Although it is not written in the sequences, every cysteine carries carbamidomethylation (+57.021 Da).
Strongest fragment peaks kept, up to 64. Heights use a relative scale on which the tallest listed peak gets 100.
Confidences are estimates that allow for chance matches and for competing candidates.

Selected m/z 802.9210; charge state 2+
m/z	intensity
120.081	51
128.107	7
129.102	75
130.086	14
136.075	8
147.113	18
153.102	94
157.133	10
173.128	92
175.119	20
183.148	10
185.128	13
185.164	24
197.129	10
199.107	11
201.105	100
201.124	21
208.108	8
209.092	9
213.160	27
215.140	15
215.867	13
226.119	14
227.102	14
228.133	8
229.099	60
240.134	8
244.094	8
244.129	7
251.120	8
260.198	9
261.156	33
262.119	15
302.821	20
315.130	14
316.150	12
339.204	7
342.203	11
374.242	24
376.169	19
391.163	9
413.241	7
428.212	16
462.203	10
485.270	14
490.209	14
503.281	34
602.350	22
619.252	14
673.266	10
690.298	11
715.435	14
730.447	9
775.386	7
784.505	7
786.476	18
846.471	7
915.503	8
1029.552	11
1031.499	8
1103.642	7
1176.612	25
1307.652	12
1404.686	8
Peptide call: TVPMFNEALVELNK - very high, 99%
Modifications: none; Chemical formula: C72H117N17O22S; Theoretical neutral mass: 1603.8280 Da; Mass error: -0.3 ppm; Share of listed intensity explained: 48%; Bond coverage: 12 of 13; Source protein: Small ribosomal subunit protein uS2 (rpsB, B4F2D3); Protein positions: 46-59; Observed mass: 1603.827 Da; Order taken from the database: T1-V2
Ion assignments:
120.081	51	Imm-F
128.107	7	unassigned
129.102	75	y1-18
130.086	14	y1-17
136.075	8	unassigned
147.113	18	y1
153.102	94	unassigned
157.133	10	unassigned
173.128	92	a2
175.119	20	unassigned
183.148	10	unassigned
185.128	13	unassigned
185.164	24	unassigned
197.129	10	unassigned
199.107	11	unassigned
201.105	100	unassigned
201.124	21	b2
208.108	8	unassigned
209.092	9	unassigned
213.160	27	unassigned
215.140	15	unassigned
215.867	13	unassigned
226.119	14	unassigned
227.102	14	unassigned
228.133	8	unassigned
229.099	60	unassigned
240.134	8	unassigned
244.094	8	unassigned
244.129	7	y2-17
251.120	8	unassigned
260.198	9	unassigned
261.156	33	y2
262.119	15	unassigned
302.821	20	unassigned
315.130	14	internal NEA
316.150	12	unassigned
339.204	7	unassigned
342.203	11	internal LVE
374.242	24	y3
376.169	19	internal PMF
391.163	9	internal FNE
413.241	7	internal EALV
428.212	16	internal NEAL
462.203	10	unassigned
485.270	14	y4-18
490.209	14	internal PMFN
503.281	34	y4
602.350	22	y5
619.252	14	internal PMFNE
673.266	10	unassigned
690.298	11	unassigned
715.435	14	y6
730.447	9	unassigned
775.386	7	unassigned
784.505	7	unassigned
786.476	18	y7
846.471	7	unassigned
915.503	8	y8
1029.552	11	y9
1031.499	8	unassigned
1103.642	7	unassigned
1176.612	25	y10
1307.652	12	y11
1404.686	8	unassigned

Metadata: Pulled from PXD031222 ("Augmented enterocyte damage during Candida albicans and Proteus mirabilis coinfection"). The study's record names Candida albicans and Proteus mirabilis HI4320. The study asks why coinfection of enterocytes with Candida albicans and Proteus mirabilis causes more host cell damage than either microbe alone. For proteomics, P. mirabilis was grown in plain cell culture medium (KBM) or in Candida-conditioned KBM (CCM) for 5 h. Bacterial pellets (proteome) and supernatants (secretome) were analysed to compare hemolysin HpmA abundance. Sample conditions: strain: HI4320; medium: KBM cell culture medium; treatment: none (unconditioned medium); time: 5 h. Digestion was done with trypsin. MS/MS acquired on Q Exactive HF.